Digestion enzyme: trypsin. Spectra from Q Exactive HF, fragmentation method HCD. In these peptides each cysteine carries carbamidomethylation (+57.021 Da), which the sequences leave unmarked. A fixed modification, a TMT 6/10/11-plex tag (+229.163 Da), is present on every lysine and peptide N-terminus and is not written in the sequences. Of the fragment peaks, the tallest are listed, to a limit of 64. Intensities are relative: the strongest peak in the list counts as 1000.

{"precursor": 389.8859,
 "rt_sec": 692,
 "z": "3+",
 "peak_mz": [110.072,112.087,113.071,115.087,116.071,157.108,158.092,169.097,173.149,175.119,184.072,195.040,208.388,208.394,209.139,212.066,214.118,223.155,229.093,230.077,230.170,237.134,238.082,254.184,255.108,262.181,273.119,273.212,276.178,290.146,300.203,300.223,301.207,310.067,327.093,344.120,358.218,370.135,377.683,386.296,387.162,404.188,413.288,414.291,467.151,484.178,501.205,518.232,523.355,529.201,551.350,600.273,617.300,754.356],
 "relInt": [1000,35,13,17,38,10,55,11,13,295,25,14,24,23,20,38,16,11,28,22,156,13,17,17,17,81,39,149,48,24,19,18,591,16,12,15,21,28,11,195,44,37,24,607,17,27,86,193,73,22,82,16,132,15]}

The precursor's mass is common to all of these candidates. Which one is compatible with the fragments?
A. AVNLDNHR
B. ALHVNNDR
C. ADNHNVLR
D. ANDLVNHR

B - ALHVNNDR.

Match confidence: 0.99
Peak labels: [(110.072, "imm(H)"), (414.291, "b2"), (301.207, "b1"), (175.119, "y1"), (386.296, "a2"), (518.232, "y4"), (230.170, "intact tag"), (273.212, "a1"), (617.300, "y5"), (501.205, "y4-NH3"), (551.350, "b3"), (523.355, "a3"), (158.092, "y1-NH3"), (276.178, "b3²⁺"), (387.162, "y3-NH3"), (273.119, "y2-NH3"), (404.188, "y3"), (112.087, "imm(R-NH3)"), (229.093, "internal NN"), (290.146, "y2"), (230.077, "internal ND"), (209.139, "internal HV-CO"), (600.273, "y5-NH3"), (214.118, "internal VN"), (344.120, "internal NND"), (754.356, "y6"), (237.134, "internal HV"), (377.683, "y6²⁺"), (157.108, "y1-H2O")]